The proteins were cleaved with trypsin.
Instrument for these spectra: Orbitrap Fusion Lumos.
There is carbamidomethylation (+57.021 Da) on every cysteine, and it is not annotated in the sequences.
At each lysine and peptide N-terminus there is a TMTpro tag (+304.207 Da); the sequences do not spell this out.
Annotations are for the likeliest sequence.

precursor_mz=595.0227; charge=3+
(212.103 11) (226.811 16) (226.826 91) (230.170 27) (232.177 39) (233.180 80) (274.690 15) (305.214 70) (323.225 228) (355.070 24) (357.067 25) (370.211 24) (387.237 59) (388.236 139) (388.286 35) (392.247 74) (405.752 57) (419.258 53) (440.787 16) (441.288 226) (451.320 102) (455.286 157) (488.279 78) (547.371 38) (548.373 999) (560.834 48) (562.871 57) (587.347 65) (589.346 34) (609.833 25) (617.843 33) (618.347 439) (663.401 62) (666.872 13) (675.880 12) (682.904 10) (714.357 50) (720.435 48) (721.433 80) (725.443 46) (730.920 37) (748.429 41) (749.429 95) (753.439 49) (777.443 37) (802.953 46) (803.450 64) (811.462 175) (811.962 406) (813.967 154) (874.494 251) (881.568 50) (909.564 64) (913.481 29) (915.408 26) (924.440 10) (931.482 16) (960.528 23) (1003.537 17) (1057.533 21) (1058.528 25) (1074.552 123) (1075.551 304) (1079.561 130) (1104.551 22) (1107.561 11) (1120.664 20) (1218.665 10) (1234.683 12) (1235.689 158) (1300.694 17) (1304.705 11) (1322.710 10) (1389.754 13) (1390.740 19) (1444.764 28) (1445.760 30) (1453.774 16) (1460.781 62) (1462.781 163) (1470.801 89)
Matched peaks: 451.320 -> y1, 548.373 -> y2, 274.690 -> y2^2, 663.401 -> y3, 1120.664 -> b4, 560.834 -> b4^2, 1235.689 -> b5, 618.347 -> b5^2, 666.872 -> b6^2, 1218.665 -> b5-NH3, 609.833 -> b5-NH3^2, 589.346 -> parent-NH3^3, 305.214 -> whole tag
Best match: YYGKDPK [moderate, 80%]
Precursor neutral mass: 1782.046 Da